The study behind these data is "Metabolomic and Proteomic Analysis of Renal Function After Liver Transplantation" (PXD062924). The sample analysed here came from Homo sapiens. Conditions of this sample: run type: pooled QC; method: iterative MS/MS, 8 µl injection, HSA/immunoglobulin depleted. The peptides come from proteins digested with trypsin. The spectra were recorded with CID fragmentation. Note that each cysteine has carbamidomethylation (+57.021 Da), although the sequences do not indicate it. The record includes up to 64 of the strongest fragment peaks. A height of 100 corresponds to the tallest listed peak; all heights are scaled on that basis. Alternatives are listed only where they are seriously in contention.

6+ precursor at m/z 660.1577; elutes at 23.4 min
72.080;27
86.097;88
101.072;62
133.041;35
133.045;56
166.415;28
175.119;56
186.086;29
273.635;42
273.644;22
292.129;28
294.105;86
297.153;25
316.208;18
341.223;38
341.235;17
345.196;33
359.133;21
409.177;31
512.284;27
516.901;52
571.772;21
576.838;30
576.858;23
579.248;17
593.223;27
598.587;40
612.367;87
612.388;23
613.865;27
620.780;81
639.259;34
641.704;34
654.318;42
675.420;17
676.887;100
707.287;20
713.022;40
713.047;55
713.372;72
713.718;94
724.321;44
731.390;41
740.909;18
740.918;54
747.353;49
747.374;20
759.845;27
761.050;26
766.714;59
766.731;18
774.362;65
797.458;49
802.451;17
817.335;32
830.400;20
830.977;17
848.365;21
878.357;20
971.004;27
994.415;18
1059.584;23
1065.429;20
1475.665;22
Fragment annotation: 72.080 -> V immonium, 86.097 -> L/I immonium, 101.072 -> Q immonium, 133.045 -> C(cam) immonium, 175.119 -> y1, 186.086 -> AGG internal, 576.838 -> y9++, 612.367 -> y10++, 639.259 -> b13++, 676.887 -> y11++, 713.047 -> y18+++, 724.321 -> b15++, 740.918 -> y12++, 797.458 -> y13++, 830.400 -> b17++, 1065.429 -> b11
Peptide matches:
1. APDAGGCLHADPDLGVLCPTGCQLQEALLQQERPIR	very likely
Modified residues: only the fixed ones | Monoisotopic mass: 3954.9139 Da | Mass error: -2.9 ppm | Share of listed intensity explained: 34% | Bonds covered: 11 of 35 | Source protein: Fibrinogen beta chain (FGB, P02675) | Residues: 89-124 | Protein's organism: Homo sapiens | Order not shown by the fragments: A1-D11, P12-D13, L14-G15, V16-L17, P19-Q23, L28-I35